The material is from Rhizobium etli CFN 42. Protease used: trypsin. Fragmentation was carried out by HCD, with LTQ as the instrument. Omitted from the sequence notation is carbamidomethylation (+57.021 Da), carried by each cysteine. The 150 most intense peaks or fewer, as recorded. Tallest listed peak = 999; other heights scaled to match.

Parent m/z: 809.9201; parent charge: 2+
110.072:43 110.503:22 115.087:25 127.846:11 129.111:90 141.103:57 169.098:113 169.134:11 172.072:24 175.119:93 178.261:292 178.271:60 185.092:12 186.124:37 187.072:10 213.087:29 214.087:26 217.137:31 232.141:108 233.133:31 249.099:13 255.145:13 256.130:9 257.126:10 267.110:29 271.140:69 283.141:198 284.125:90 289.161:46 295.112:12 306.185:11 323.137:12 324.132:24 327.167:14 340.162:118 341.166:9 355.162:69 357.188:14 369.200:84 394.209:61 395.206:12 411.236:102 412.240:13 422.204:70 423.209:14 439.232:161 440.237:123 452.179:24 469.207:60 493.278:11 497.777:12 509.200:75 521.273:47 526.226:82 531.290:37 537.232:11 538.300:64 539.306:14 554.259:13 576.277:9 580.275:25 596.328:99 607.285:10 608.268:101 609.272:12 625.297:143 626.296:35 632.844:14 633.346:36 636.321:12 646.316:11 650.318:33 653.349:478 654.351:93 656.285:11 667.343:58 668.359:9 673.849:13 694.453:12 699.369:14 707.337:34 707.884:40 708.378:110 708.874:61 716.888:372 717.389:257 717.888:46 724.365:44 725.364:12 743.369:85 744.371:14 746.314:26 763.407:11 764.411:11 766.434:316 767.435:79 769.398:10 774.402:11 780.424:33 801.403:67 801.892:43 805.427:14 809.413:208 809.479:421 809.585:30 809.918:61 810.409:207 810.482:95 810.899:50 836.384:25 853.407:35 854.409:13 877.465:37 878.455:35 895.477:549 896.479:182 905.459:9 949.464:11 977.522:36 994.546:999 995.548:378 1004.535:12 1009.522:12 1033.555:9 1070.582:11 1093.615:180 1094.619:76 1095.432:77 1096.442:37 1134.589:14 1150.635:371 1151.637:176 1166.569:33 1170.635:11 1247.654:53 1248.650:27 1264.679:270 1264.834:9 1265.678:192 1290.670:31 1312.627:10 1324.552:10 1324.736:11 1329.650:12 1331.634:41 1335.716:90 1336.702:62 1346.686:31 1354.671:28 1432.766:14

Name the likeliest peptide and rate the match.
ADPANGVVEIGGVAHGR
Match confidence: 0.99

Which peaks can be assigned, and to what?
H immonium at 110.072, int PA-CO at 141.103, int PA at 169.098, int NG at 172.072, y1 at 175.119, int DP-CO at 185.092, b2 at 187.072, int DP at 213.087, y2 at 232.141, a3 at 256.130, int NGV at 271.140, int PAN at 283.141, b3 at 284.125, a4 at 327.167, int PANG at 340.162, int PANG iso1 at 341.166, b4 at 355.162, y3 at 369.200, int PANGV at 439.232, b5-NH3 at 452.179, b5 at 469.207, y10++ at 497.777, b6-NH3 at 509.200, b6 at 526.226, y11-H2O++ at 538.300, y6 at 596.328, b7-H2O at 607.285, b7-NH3 at 608.268, b7-NH3 iso1 at 609.272, b7 at 625.297, b7 iso1 at 626.296, y13++ at 632.844, y7-NH3 at 636.321, y7 at 653.349, y7 iso1 at 654.351, y14++ at 668.359, b8-NH3 at 707.337, y15-H2O++ at 707.884, y15-NH3++ at 708.378, y15-NH3++ iso1 at 708.874, y15++ at 716.888, y15++ iso1 at 717.389, y15++ iso2 at 717.888, b8 at 724.365, b8 iso1 at 725.364, y8 at 766.434, y8 iso1 at 767.435, y16++ at 774.402, parent-NH3++ at 801.403, parent++ at 809.918, b9-NH3 at 836.384, b9 at 853.407, b9 iso1 at 854.409, y9-H2O at 877.465, y9-NH3 at 878.455, y9 at 895.477, y9 iso1 at 896.479, b10-NH3 at 949.464, y10-NH3 at 977.522, y10 at 994.546, y10 iso1 at 995.548, y11 at 1093.615, y11 iso1 at 1094.619, y12 at 1150.635, y12 iso1 at 1151.637, y13-NH3 at 1247.654, y13-NH3 iso1 at 1248.650, y13 at 1264.679, y13 iso1 at 1265.678, y14 at 1335.716, y15 at 1432.766

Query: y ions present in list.
y1, y2, y3, y6, y7, y8, y9, y10, y11, y12, y13, y14, y15 and y16.

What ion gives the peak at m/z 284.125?
The peak at m/z 284.125 is the ion b3, which here means the first 3 residues (ADP), charge 1+.

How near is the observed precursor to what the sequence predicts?
m/z calculated: 809.9184. Resulting error: +2.1 ppm.

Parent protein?
Probable acetyltransferase protein (RHE_CH03633, Q2K448), residues 99 to 115.